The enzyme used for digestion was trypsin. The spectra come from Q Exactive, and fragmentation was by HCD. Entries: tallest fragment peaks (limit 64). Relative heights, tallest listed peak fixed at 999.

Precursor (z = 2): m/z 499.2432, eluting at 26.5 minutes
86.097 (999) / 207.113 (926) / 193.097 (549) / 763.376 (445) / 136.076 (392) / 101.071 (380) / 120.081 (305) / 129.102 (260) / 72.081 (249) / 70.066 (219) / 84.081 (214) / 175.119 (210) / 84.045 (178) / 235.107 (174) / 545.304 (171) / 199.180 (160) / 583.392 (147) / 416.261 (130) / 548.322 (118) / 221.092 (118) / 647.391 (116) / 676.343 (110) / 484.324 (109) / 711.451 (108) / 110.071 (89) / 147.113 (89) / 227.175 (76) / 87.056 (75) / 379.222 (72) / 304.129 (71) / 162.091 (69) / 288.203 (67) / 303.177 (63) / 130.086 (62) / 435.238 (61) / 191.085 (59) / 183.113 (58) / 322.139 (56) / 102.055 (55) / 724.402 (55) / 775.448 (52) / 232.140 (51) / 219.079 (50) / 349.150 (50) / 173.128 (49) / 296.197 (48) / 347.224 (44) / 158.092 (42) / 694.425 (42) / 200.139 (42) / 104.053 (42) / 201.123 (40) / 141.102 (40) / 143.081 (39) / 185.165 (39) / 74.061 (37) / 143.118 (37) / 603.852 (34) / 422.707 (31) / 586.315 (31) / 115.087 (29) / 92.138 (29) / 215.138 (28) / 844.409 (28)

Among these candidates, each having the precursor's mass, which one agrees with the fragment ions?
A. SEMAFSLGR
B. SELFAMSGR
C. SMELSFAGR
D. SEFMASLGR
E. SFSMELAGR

E, which is SFSMELAGR.

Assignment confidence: very strong, 99%
Fragment ions: 86.097 is immonium L/I, 207.113 is a2, 763.376 is y7, 120.081 is immonium F, 175.119 is y1, 84.045 is immonium E-H2O, 235.107 is b2, 545.304 is y5, 416.261 is y4, 676.343 is y6, 304.129 is b3-H2O, 303.177 is y3, 191.085 is internal-SM-CO, 322.139 is b3, 102.055 is immonium E, 232.140 is y2, 219.079 is internal-SM, 158.092 is y1-NH3, 104.053 is immonium M
Further peaks fit a co-eluting peptide: GYQVLM(+15.99)IR, charge 2, m/z 498.27; its peaks: 221.092 is b2, 288.203 is y2, 349.150 is b3, 435.238 is y3, 548.322 is y4, 647.391 is y5, 775.448 is y6